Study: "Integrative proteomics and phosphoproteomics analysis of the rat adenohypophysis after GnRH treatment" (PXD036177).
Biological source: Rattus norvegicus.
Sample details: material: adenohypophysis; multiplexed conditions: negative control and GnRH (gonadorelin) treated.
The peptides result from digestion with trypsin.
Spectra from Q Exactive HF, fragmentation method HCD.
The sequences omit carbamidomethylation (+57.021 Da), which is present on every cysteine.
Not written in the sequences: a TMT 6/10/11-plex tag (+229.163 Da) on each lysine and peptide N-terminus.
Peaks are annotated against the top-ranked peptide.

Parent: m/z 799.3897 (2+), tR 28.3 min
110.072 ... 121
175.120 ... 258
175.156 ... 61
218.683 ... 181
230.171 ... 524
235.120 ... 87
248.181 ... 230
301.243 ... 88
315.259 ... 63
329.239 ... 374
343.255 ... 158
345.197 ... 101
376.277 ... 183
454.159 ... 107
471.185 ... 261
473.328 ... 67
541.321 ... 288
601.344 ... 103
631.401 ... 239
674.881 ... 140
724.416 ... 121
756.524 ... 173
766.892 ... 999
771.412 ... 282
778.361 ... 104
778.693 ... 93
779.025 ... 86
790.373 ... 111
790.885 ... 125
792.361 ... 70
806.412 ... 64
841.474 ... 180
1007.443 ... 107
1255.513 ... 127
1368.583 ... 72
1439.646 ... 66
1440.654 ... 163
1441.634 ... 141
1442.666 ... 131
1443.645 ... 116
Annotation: {"175.120": "y1 +R", "806.412": "y7", "1255.513": "y10 +CCE", "343.255": "b1 +L", "792.361": "b4 +CCE", "1007.443": "b6 +QS", "315.259": "a1", "790.373": "prec-H2O^2", "790.885": "prec-NH3^2", "230.171": "whole tag"}
Hits:
1) LCCEQSPAFTR (90%)
PTMs: only the fixed ones
Molecular formula: C64[13C]4H109N18[15N]O21S2
Theoretical neutral mass: 1596.7591 Da
Precursor mass error: +3.6 ppm
Backbone bonds with an ion: 4 of 10
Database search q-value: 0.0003
Order taken from the database: C2-E4, Q5-S6, P7-T10